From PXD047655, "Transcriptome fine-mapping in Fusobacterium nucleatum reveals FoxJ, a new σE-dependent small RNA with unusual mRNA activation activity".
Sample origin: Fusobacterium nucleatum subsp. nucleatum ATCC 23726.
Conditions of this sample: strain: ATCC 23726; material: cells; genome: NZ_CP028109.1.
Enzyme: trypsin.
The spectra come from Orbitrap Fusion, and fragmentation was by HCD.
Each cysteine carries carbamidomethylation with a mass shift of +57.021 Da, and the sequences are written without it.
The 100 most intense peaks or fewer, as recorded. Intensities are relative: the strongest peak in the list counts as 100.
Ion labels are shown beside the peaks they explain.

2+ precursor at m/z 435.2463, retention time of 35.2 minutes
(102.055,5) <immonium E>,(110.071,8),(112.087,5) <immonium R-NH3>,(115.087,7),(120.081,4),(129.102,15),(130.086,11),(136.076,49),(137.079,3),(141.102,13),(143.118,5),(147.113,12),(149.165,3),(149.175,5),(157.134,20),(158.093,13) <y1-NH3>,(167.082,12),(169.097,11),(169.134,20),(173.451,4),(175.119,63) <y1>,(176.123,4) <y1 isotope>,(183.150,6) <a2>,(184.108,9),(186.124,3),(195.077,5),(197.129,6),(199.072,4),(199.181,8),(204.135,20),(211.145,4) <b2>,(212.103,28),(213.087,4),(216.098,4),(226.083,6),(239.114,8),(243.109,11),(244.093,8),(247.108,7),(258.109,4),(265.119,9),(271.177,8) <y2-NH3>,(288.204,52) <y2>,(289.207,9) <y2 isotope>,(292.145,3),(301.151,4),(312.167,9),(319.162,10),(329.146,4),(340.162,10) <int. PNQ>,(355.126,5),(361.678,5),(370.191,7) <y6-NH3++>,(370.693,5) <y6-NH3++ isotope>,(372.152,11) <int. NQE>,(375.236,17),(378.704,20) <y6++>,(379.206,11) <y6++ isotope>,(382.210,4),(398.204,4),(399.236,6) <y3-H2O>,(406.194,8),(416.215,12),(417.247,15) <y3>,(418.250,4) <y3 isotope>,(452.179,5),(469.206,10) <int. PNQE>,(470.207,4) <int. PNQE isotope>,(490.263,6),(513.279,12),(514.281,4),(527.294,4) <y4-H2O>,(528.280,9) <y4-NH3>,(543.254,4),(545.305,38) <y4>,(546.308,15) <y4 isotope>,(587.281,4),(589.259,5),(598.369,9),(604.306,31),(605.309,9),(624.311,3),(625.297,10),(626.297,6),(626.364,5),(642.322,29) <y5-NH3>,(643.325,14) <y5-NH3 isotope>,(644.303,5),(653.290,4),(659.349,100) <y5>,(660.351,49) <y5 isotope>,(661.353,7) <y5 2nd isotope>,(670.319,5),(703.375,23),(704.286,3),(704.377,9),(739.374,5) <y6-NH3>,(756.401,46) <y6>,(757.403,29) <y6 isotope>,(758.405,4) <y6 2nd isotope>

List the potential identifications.
IPNQEIR
Est. probability: 99%

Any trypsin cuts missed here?
Zero missed sites.